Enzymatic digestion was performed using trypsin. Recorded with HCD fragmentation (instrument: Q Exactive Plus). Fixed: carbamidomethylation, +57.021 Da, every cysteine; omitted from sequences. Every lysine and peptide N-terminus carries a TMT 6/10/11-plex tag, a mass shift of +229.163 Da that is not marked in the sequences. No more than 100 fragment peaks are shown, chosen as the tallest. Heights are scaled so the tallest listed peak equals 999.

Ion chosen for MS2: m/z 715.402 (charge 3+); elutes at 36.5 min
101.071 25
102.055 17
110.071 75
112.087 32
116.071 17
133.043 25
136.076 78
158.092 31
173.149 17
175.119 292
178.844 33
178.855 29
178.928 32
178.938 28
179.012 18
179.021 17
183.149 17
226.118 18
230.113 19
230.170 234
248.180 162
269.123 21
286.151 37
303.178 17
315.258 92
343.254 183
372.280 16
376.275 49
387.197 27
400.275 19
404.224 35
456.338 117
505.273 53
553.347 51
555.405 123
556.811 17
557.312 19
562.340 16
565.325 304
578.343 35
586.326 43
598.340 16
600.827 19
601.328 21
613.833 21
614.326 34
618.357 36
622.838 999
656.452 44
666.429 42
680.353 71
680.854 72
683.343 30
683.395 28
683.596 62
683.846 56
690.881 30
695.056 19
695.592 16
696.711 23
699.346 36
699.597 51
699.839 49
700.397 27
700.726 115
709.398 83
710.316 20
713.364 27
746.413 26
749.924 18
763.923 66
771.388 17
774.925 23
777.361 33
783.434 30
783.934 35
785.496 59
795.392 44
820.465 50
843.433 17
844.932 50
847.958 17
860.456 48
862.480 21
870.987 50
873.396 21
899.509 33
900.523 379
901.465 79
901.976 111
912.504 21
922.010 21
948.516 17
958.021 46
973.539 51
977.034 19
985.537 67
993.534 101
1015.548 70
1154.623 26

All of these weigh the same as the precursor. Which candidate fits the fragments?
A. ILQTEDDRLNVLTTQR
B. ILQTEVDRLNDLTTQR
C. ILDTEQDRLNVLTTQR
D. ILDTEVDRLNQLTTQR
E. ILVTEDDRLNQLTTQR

Choose E, ILVTEDDRLNQLTTQR.

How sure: secure, 99%
Fragment ions: 101.071 is immonium Q, 102.055 is immonium E, 112.087 is immonium R-NH3, 158.092 is y1-NH3+, 175.119 is y1+, 230.113 is TQ internal, 230.170 is cleaved tag, 286.151 is y2-NH3+, 303.178 is y2+, 315.258 is a1+, 343.254 is b1+, 387.197 is y3-NH3+, 404.224 is y3+, 456.338 is b2+, 505.273 is y4+, 555.405 is b3+, 556.811 is y9-NH3++, 557.312 is y9-NH3++ isotope, 565.325 is y9++, 586.326 is b8++, 601.328 is y5-NH3+, 613.833 is y10-H2O++, 614.326 is y10-NH3++, 618.357 is y5+, 622.838 is y10++, 656.452 is b4+, 680.353 is y11++, 680.854 is y11++ isotope, 690.881 is b10-H2O++, 709.398 is precursor-H2O+++, 746.413 is y6+, 763.923 is b11++, 785.496 is b5+, 795.392 is y13++, 820.465 is b12++, 843.433 is y7-NH3+, 844.932 is y14++, 860.456 is y7+, 862.480 is b13-NH3++, 870.987 is b13++, 900.523 is b6+, 901.465 is y15++, 912.504 is b14-H2O++, 973.539 is y8+, 977.034 is b15-NH3++, 985.537 is b15++, 1015.548 is b7+, 1154.623 is b8-NH3+